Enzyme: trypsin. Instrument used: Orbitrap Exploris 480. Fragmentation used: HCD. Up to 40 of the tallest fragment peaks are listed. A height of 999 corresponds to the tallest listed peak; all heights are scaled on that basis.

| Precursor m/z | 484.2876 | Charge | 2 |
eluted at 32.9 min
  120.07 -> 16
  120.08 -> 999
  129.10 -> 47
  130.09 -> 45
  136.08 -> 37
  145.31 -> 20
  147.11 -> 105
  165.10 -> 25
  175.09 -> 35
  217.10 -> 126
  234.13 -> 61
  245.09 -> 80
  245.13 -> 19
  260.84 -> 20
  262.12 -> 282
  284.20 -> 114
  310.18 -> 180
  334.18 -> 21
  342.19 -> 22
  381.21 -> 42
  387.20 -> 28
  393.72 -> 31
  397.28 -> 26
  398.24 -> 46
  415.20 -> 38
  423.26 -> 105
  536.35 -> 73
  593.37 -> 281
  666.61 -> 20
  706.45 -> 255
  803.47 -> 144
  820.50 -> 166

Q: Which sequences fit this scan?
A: FNLGLLYK - confident

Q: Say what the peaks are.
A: 120.08: imm(F) | 262.12: b2 | 593.37: y5 | 706.45: y6 | 310.18: y2 | 820.50: y7 | 803.47: y7-17 | 284.20: internal LGL | 423.26: y3 | 147.11: y1 | 245.09: b2-17 | 536.35: y4 | 234.13: a2 | 129.10: y1-18 | 398.24: internal NLGL | 130.09: y1-17 | 415.20: b4-17 | 136.08: imm(Y) | 397.28: internal LGLL

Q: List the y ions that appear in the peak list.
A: y1, y2, y3, y4, y5, y6 and y7.